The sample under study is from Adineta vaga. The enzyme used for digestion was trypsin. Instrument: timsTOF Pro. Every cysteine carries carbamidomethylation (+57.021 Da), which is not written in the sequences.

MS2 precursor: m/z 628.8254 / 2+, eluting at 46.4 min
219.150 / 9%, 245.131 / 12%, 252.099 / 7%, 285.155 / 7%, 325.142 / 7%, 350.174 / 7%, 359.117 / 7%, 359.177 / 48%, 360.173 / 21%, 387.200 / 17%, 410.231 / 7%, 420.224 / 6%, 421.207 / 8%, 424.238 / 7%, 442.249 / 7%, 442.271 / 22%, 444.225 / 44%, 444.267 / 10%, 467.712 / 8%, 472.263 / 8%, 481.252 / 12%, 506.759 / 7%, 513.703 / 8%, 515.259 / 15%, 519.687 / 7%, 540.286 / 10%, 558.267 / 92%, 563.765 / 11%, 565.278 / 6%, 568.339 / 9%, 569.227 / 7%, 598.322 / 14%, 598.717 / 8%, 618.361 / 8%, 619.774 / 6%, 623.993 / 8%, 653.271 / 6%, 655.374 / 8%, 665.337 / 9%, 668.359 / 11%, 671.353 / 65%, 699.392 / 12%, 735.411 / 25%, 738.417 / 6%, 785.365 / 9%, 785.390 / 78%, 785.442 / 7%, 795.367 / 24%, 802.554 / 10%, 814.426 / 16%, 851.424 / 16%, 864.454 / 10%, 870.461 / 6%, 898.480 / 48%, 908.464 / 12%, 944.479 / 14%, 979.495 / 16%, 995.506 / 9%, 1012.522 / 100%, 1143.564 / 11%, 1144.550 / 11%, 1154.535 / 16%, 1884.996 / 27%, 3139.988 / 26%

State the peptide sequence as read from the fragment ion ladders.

The precursor ion (m/z 628.8254, charge 2+) has a neutral mass of 1255.636 Da.

y ions read from the C-terminal end; the starting point is water plus a proton (19.018):
y? 387.200: +368.182 = an unassigned stretch
y? 444.225: +57.025 = G
y? 558.267: +114.042 = N
y? 671.353: +113.086 = L/I
y? 785.390: +114.037 = N
y? 898.480: +113.090 = L/I
y? 1012.522: +114.042 = N
y? 1143.564: +131.042 = M
Whole peptide (MH+) minus the last y ion: 113.08 = L/I

Series: b; read from: N-terminus; start: a proton (1.007):
b2 245.131: +244.124 = possibly F + P, or L/I + M (order not shown)
b3 359.177: +114.046 = N
b4 472.263: +113.086 = L/I
b6 699.392: +227.129 = possibly A + R, or L/I + N, or Q + V (order not shown)
b8 870.461: +171.069 = possibly G + N (order not shown)
Going from the last b ion to the whole peptide (MH+ minus water): 368.17 = an unassigned stretch

From these steps alone: LMNLNLNG(368.182 Da). Any L could be I.

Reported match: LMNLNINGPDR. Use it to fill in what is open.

Gap 368.182 -> PDR (368.181)
Peptide mass: 1255.634 Da (calculated).

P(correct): 0.99
Identified fragments: 245.131 is b2 | 285.155 is ING internal | 359.177 is b3 | 387.200 is y3 | 444.225 is y4 | 444.267 is a4 | 472.263 is b4 | 506.759 is y9^2 | 558.267 is y5 | 563.765 is y10-NH3^2 | 671.353 is y6 | 699.392 is b6 | 785.390 is y7 | 870.461 is b8 | 898.480 is y8 | 995.506 is y9-NH3 | 1012.522 is y9 | 1143.564 is y10